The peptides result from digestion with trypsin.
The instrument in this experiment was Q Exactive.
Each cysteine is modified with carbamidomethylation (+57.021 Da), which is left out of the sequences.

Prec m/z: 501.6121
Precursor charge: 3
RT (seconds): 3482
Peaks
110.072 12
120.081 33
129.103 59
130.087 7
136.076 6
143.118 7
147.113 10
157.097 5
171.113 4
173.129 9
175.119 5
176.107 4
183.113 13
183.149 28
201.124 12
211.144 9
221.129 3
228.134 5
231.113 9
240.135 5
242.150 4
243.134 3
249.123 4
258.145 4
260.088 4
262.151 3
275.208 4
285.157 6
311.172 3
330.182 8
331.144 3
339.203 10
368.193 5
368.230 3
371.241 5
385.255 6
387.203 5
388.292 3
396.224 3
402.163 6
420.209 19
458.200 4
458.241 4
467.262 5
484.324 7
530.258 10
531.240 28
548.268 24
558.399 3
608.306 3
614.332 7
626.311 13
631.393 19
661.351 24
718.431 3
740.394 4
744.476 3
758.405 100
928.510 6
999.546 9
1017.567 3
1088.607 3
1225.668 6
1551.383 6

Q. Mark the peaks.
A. 147.11: y1, 420.21: y4, 548.27: y5, 661.35: y6, 758.41: y7, 928.51: y9, 999.55: y10, 157.10: b2, 130.09: y1-NH3, 258.15: y2-H2O, 530.26: y5-H2O, 531.24: y5-NH3, 740.39: y7-H2O, 387.20: b4-H2O, 614.33: b7-H2O, 129.10: a2, 143.12: internal-VA-CO, 171.11: internal-VA, 173.13: internal-TV-CO, 183.11: internal-TV-H2O, 183.15: internal-IP-CO, 201.12: internal-TV, 211.14: internal-IP, 221.13: internal-FT-CO, 228.13: internal-VAG, 231.11: internal-FT-H2O, 242.15: internal-IQ, 249.12: internal-FT, 339.20: internal-PIQ, 396.22: internal-PIQG, 402.16: internal-QGSE, 120.08: imm F

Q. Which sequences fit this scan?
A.
1) GVFTVAGIPIQGSEK (confident)